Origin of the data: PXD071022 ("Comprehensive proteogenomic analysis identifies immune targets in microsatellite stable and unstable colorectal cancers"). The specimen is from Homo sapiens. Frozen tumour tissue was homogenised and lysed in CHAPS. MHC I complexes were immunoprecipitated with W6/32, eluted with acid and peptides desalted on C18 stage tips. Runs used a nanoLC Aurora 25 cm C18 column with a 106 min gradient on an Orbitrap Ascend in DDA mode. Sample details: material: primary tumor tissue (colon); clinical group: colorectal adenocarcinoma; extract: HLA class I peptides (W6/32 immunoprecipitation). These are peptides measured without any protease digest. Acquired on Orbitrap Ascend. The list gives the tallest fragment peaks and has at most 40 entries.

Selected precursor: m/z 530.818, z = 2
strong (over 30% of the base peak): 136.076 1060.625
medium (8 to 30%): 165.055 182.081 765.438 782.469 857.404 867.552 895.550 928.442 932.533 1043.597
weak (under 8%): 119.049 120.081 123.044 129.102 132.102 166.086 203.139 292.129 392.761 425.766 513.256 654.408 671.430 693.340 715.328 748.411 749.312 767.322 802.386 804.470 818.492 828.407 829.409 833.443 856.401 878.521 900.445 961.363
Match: KQRLQQLF
Confidence: confident, 99%
PTMs: none
Explained intensity: 50%
Bonds covered: 5 of 7
Species: Homo sapiens
Observed mass: 1059.621 Da
Residues the ladder does not order: R3-Q5
Assignments: 166.09 -> y1, 804.47 -> y6, 932.53 -> y7, 654.41 -> b5, 782.47 -> b6, 895.55 -> b7, 765.44 -> b6-NH3, 878.52 -> b7-NH3, 867.55 -> a7, 1060.63 -> precursor, 120.08 -> imm F